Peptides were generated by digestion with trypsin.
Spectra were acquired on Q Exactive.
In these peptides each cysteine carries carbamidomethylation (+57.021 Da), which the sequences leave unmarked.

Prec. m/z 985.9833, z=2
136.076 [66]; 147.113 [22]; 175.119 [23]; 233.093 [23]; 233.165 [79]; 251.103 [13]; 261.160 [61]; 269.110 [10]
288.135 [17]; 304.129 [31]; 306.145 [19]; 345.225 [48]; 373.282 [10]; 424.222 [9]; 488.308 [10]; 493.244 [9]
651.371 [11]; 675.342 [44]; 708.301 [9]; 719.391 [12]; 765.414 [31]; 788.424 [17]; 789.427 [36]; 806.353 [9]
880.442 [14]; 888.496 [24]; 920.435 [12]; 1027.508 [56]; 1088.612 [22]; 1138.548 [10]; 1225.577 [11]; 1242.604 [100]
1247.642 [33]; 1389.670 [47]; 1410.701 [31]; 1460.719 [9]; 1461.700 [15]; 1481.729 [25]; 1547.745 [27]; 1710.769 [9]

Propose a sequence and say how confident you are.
{"FLYSAFSQFDNYDLIK": "very high, 99%"}

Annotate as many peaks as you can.
136.076 (imm Y), 147.113 (y1), 233.093 (int(YS-H2O)), 233.165 (a2), 251.103 (int(YS)), 261.160 (b2), 288.135 (int(SAF-H2O)), 306.145 (int(SAF)), 373.282 (y3), 424.222 (b3), 488.308 (y4), 493.244 (b4-H2O), 651.371 (y5), 765.414 (y6), 880.442 (y7), 1027.508 (y8), 1138.548 (y9-NH3), 1225.577 (y10-NH3), 1242.604 (y10), 1389.670 (y11), 1460.719 (y12), 1547.745 (y13)

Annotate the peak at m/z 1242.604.
The ion y10 gives the peak at m/z 1242.604; it corresponds to the last 10 residues (SQFDNYDLIK), charge 1+.